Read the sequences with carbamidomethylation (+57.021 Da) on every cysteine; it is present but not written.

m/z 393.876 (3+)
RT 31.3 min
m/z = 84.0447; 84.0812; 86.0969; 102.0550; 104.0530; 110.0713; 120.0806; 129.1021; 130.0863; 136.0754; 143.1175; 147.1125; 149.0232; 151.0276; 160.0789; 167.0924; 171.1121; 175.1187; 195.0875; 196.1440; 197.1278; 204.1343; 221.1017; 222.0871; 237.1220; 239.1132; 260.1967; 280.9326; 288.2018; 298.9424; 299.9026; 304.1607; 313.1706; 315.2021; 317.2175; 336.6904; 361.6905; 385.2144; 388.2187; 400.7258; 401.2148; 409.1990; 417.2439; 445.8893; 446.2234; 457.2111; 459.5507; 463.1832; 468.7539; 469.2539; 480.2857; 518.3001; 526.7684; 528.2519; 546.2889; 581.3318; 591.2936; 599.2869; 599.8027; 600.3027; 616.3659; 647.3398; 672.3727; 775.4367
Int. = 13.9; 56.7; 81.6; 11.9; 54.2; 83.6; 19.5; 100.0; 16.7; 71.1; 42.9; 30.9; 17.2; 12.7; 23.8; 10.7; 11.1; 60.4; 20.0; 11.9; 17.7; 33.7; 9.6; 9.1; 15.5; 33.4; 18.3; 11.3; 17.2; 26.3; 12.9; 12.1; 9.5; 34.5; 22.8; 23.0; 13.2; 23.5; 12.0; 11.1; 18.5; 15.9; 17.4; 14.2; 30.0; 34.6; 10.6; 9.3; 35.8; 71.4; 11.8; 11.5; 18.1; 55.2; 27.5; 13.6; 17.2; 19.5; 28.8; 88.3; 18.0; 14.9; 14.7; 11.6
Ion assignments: 147.1125: y1 +K; 204.1343: y2 +G; 317.2175: y3 +I; 480.2857: y4 +Y; 581.3318: y5 +T; 457.2111: b4; 528.2519: b5 +A; 599.2869: b6 +A; 129.1021: y1-H2O; 130.0863: y1-NH3; 84.0812: Imm-K-NH3; 86.0969: Imm-L/I; 136.0754: Imm-Y
Plausible peptides:
1) NRADAATYIGK (99%)
Modified residues: none
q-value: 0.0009
Organism: Bacillus atrophaeus
Observed mass: 1178.606 Da
Residues whose order the peaks leave open: N1-D4

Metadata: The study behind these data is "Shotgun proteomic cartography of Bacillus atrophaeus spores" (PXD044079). Material from Bacillus atrophaeus ATCC 9372 was analysed. Experimental condition: strain: ATCC 9372; material: spores; extract: SDS-PAGE single band, trypsin digest. The enzyme used for digestion was trypsin. Analysis was carried out on Q Exactive HF.